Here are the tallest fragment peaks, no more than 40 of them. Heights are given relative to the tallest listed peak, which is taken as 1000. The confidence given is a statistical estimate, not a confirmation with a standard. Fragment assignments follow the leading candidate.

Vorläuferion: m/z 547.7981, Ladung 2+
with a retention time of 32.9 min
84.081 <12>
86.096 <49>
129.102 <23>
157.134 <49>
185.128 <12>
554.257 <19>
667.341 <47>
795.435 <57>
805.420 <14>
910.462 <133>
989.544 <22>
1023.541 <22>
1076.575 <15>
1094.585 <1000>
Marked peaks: y4+ at 554.26, y5+ +I at 667.34, y6+ +K at 795.44, y7+ +D at 910.46, y8+ +L at 1023.54, b2+ +AL at 185.13, b8+ at 989.54, a2+ at 157.13, precursor+ at 1094.59, imm K-NH3 at 84.08, imm L/I at 86.10
Peptide matches:
1. ALDKIRYES, probability 0.99
Chemical formula: C48H79N13O16
Monoisotopic mass: 1093.5768 Da
Precursor mass error: +4.4 ppm
Backbone bonds with an ion: 6 of 8
Measured neutral mass: 1093.582 Da

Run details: Sample from Homo sapiens. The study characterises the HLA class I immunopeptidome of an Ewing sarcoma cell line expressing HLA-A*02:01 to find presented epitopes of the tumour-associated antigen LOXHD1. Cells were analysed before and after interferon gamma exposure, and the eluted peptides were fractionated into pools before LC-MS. The sample: run type: fraction series; strain: SK-N-MC expressing HLA-A*02:01; material: cells; health: Ewing sarcoma; treatment: untreated; extract: HLA class I peptides (bb7.2 immunoprecipitation); fraction: 3. Protease: none. Acquisition was done on Orbitrap Fusion.